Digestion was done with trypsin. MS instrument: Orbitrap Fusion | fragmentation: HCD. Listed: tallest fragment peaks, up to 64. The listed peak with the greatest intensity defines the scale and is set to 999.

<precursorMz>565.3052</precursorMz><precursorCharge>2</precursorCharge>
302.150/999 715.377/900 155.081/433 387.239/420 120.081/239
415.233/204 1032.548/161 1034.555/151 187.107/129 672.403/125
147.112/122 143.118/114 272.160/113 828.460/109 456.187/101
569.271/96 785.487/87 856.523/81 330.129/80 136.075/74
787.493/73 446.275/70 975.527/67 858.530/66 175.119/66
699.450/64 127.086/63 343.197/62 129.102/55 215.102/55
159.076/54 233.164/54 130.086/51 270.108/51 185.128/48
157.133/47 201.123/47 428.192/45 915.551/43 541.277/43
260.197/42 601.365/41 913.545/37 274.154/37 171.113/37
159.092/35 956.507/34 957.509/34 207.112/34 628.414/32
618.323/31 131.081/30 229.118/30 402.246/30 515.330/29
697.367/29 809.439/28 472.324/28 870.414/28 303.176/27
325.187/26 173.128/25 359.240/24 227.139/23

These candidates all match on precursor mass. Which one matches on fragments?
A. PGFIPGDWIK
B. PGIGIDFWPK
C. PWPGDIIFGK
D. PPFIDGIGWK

A
Count the b and y ions that match: 12 for A, 5 for B, 2 for C and 2 for D.

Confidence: 99%
Identified fragments: y1 (147.112) | y2 (260.197) | y3 (446.275) | y5 (618.323) | y6 (715.377) | y7 (828.460) | y8 (975.527) | y9 (1032.548) | b2 (155.081) | b3 (302.150) | b4 (415.233) | b8 (870.414) | y1-H2O (129.102) | y1-NH3 (130.086) | y6-H2O (697.367) | y8-H2O (957.509) | a2 (127.086) | a3 (274.154) | a4 (387.239) | PGD internal (270.108) | PGDW internal (456.187) | PGDWI internal (569.271) | imm(F) (120.081) | imm(W) (159.092)